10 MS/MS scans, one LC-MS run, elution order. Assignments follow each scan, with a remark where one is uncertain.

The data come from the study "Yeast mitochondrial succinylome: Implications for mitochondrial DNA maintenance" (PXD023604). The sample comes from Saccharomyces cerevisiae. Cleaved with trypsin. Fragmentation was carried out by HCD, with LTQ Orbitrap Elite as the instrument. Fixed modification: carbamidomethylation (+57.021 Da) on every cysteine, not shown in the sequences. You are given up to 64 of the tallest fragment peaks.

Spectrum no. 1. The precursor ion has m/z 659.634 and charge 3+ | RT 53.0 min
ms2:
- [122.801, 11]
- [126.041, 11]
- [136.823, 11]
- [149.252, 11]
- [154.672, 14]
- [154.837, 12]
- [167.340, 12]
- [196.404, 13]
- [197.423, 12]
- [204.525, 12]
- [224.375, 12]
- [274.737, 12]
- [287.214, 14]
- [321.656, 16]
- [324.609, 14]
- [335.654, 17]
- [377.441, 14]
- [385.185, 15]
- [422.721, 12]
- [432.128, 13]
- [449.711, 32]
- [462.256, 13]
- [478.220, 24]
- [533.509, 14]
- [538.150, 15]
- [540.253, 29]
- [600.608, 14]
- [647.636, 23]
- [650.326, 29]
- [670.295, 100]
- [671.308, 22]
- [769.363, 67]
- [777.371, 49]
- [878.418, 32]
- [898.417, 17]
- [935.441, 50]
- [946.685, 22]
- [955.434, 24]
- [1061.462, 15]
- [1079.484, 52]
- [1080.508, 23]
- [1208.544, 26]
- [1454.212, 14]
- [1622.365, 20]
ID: M[+15.9949]GHSGAIVEGSGTDAESK[+100.0160]K, probability 0.80; M[+15.9949]GHSGAIVEGSGTDAESKK[+100.0160], probability 0.10
Identified fragments (top candidate): 670.295 -> b7, 769.363 -> b8, 1079.484 -> y10, 935.441 -> y8, 777.371 -> y6, 878.418 -> y7, 449.711 -> b9^2, 540.253 -> y10^2, 1208.544 -> y11, 955.434 -> b10, 478.220 -> b10^2, 898.417 -> b9, 335.654 -> b7^2, 385.185 -> b8^2, 1061.462 -> y10-H2O, 462.256 -> y3

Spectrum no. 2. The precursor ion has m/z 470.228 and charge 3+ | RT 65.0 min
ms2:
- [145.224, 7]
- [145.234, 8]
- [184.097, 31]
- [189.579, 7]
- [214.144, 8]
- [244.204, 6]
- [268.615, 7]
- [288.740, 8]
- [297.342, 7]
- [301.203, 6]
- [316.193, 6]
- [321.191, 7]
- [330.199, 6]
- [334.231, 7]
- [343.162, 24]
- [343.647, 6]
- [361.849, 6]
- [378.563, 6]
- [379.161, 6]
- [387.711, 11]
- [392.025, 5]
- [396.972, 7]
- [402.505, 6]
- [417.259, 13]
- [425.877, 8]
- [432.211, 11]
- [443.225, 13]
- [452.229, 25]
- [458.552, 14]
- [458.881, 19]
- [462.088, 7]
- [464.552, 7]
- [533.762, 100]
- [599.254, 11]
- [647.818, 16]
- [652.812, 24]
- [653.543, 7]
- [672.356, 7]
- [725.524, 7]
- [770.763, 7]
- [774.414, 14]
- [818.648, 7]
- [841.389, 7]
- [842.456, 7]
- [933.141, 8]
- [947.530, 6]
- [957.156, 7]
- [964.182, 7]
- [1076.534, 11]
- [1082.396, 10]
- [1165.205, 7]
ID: NK[+100.0160]YEDEINKR, probability 0.99
Mods: succinylation on K2
Elemental formula: C59H93N17O23
Bonds covered: 6 of 9
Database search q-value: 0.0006
Residues whose order the peaks leave open: E6-I7, N8-R10
Identified fragments: 533.762 -> y8^2, 452.229 -> y7^2, 343.162 -> b2, 647.818 -> y9^2, 774.414 -> y6, 443.225 -> y7-H2O^2, 417.259 -> y3, 387.711 -> y6^2, 321.191 -> y5-H2O^2, 464.552 -> p-NH3^3, 330.199 -> y5^2

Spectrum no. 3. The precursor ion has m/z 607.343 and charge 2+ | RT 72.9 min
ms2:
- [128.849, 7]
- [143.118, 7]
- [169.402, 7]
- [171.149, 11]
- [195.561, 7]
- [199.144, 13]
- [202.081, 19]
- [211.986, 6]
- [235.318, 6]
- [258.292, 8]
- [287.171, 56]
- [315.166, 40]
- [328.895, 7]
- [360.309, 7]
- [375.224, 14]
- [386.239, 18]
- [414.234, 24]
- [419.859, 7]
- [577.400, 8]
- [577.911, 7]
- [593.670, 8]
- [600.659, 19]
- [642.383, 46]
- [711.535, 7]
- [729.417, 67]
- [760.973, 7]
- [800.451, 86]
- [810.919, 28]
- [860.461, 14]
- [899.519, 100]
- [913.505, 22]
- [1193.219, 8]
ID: GSGIVASPAVK[+100.0160]K, probability 0.70; GSGIVASPAVKK[+100.0160], probability 0.30
Identified fragments (top candidate): 899.519 -> y8, 800.451 -> y7, 729.417 -> y6, 287.171 -> a4, 642.383 -> y5, 315.166 -> b4, 414.234 -> b5, 202.081 -> b3, 386.239 -> a5, 375.224 -> y2

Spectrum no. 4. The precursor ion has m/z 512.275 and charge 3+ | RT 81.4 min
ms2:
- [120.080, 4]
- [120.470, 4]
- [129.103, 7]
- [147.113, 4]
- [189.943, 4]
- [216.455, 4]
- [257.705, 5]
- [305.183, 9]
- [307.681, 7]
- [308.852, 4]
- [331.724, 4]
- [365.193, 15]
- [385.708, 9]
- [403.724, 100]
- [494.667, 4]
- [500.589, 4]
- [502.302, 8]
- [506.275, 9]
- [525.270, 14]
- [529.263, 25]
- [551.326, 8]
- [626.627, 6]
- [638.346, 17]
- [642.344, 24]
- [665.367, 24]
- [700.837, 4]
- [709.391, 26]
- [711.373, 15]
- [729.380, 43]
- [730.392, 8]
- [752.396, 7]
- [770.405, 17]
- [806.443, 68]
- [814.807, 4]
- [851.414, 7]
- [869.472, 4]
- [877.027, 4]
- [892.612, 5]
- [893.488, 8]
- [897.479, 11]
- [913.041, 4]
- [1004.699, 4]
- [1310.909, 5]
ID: K[+100.0160]GKDLSPAINYTK, probability 0.65; KGK[+100.0160]DLSPAINYTK, probability 0.35
Identified fragments (top candidate): 403.724 -> y7^2, 806.443 -> y7, 729.380 -> b6, 709.391 -> y6, 529.263 -> b4, 642.344 -> b5, 638.346 -> y5, 711.373 -> b6-H2O, 365.193 -> b6^2, 525.270 -> y4, 897.479 -> b8, 506.275 -> p-H2O^3, 893.488 -> y8, 129.103 -> y1-H2O, 869.472 -> a8, 147.113 -> y1

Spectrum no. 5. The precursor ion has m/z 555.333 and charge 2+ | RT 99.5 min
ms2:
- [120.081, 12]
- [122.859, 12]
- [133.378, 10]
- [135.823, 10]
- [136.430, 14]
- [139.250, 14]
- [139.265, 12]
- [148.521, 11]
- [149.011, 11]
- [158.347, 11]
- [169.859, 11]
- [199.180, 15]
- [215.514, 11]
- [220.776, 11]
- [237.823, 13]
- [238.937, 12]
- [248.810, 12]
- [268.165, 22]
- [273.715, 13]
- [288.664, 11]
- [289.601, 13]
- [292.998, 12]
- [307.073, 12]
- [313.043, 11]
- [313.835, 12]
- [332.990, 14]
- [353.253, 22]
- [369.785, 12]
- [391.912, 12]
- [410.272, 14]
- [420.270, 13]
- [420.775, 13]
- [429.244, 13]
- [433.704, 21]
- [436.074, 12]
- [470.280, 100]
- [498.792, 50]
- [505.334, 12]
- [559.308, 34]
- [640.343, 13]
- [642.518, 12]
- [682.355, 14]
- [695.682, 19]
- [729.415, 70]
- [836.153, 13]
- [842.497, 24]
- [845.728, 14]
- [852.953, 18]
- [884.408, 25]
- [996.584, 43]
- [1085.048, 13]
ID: IGPLGLSPKK[+100.0160], probability 0.85; IGPLGLSPK[+100.0160]K, probability 0.15
Mods: succinylation on K10
Elemental formula: C51H88N12O15
Bonds covered: 5 of 9
Residues whose order the peaks leave open: G5-L6, S7-K10
Identified fragments (top candidate): 470.280 -> y8^2, 729.415 -> y6, 498.792 -> y9^2, 996.584 -> y9, 559.308 -> y4, 842.497 -> y7, 268.165 -> b3

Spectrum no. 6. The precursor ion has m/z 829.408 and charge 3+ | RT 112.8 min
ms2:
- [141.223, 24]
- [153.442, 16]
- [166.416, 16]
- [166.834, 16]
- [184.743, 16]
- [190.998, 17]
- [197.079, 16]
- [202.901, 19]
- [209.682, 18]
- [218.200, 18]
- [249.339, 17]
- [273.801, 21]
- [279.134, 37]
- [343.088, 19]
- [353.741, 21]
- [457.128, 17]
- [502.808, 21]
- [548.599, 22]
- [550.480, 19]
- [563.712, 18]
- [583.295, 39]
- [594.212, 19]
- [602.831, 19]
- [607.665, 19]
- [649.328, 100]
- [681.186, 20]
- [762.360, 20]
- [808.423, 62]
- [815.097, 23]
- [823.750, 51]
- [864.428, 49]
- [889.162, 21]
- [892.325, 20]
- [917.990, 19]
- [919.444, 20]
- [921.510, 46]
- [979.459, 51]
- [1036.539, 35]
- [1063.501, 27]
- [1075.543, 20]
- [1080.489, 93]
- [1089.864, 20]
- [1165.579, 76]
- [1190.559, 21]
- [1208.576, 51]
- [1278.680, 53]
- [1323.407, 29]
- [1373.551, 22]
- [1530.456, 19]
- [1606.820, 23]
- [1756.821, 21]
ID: LHSELK[+100.0160]LDELQTDNTPDYVR, probability 0.90
Mods: succinylation on K6
Elemental formula: C107H168N28O40
Bonds covered: 9 of 19
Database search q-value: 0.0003
Residues whose order the peaks leave open: L1-K6, N14-T15, P16-R20
Identified fragments: 649.328 -> y5, 1080.489 -> y9, 1165.579 -> b9, 808.423 -> b6, 1278.680 -> b10, 979.459 -> y8, 1208.576 -> y10, 823.750 -> p-NH3^3, 864.428 -> y7, 921.510 -> b7, 583.295 -> b9^2, 1036.539 -> b8, 1190.559 -> y10-H2O, 919.444 -> b15^2

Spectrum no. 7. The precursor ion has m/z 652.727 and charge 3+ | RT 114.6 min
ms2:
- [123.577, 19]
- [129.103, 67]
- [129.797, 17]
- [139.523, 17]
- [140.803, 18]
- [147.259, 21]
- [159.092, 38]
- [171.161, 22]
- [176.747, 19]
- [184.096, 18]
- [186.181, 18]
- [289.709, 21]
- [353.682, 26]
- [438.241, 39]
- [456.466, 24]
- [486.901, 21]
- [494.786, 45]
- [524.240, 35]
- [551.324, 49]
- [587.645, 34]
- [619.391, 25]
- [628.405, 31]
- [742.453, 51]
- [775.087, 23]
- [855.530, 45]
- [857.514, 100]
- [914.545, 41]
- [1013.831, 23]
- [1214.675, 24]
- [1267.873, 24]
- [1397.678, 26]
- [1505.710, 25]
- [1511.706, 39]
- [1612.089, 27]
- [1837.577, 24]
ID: KNPK[+100.0160]LGHLLLNPALSLK, probability 0.90
Mods: succinylation on K4
Elemental formula: C90H154N24O24
Bonds covered: 7 of 16
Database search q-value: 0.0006
Residues whose order the peaks leave open: P3-H7, P12-K17
Identified fragments: 857.514 -> y15^2, 129.103 -> y1-H2O, 742.453 -> y7, 551.324 -> b9^2, 855.530 -> y8, 494.786 -> b8^2, 914.545 -> y16^2, 438.241 -> b7^2, 628.405 -> y6

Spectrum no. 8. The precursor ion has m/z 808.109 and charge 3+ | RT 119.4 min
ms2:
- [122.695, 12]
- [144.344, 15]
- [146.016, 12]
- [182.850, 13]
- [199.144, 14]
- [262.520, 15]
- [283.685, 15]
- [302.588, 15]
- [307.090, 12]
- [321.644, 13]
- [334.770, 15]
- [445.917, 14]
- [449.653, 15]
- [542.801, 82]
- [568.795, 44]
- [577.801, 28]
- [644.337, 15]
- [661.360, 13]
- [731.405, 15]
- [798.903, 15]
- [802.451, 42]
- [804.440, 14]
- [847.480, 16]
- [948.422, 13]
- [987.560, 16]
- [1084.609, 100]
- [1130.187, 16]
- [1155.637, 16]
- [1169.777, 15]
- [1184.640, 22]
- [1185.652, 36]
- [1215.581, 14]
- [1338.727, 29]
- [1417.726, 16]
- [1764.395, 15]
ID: ANGHLQILYGSLAPGGAVGKITGK[+100.0160], probability 0.45; ANGHLQILYGSLAPGGAVGK[+100.0160]ITGK, probability 0.15; anything else, probability 0.40
Identified fragments (top candidate): 1084.609 -> y11, 542.801 -> y11^2, 568.795 -> b11-H2O^2, 1338.727 -> b13, 577.801 -> b11^2, 847.480 -> b8, 987.560 -> y10, 1155.637 -> y12, 661.360 -> b13-NH3^2

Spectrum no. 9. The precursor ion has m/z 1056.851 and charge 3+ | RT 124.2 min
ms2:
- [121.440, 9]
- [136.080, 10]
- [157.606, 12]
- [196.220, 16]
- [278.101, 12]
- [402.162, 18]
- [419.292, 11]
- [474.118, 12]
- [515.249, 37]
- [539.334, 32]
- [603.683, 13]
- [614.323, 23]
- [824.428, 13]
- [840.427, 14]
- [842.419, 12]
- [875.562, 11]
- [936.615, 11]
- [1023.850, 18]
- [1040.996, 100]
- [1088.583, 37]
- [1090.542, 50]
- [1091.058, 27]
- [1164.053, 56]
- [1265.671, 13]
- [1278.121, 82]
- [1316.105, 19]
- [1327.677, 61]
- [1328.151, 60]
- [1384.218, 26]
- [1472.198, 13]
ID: SGDAALVK[+100.0160]FVPSKPM[+15.9949]CVEAFSEYPPLGR, probability 0.90
Mods: succinylation on K8 and oxidation on M15
Elemental formula: C142H218N34O44S2
Bonds covered: 7 of 27
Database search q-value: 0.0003
Residues whose order the peaks leave open: S1-A5, P11-Y23, P24-R28
Identified fragments: 1040.996 -> y18^2, 1278.121 -> y21^2, 1327.677 -> y22^2, 1164.053 -> y20^2, 1090.542 -> y19^2, 515.249 -> b6, 1088.583 -> b10, 539.334 -> y5, 1384.218 -> y23^2, 614.323 -> b7, 402.162 -> b5, 824.428 -> b8-H2O, 842.419 -> b8

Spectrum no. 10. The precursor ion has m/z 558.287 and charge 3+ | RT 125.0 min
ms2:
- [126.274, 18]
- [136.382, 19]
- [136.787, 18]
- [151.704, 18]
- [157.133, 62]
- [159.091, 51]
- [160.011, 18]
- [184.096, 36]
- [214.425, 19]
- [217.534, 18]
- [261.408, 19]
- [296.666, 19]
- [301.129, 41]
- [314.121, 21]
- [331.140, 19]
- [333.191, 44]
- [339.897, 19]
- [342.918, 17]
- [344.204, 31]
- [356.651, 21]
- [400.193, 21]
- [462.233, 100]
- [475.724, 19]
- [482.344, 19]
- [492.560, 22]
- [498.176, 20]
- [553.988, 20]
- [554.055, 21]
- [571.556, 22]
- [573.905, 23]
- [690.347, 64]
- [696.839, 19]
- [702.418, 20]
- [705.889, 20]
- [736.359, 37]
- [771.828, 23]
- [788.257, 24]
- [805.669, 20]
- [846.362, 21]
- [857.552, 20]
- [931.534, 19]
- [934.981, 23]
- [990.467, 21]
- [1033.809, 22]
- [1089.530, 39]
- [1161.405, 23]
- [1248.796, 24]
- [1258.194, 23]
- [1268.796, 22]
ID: AIWNVVNWK[+100.0160]EASR, probability 0.90
Mods: succinylation on K9
Elemental formula: C76H113N21O22
Bonds covered: 5 of 12
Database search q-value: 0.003
Residues whose order the peaks leave open: A1-V5, N7-W8, A11-R13
Identified fragments: 462.233 -> y4, 690.347 -> y5, 157.133 -> a2, 159.091 -> W immonium, 333.191 -> y3, 1089.530 -> y8, 736.359 -> y11-NH3^2, 990.467 -> y7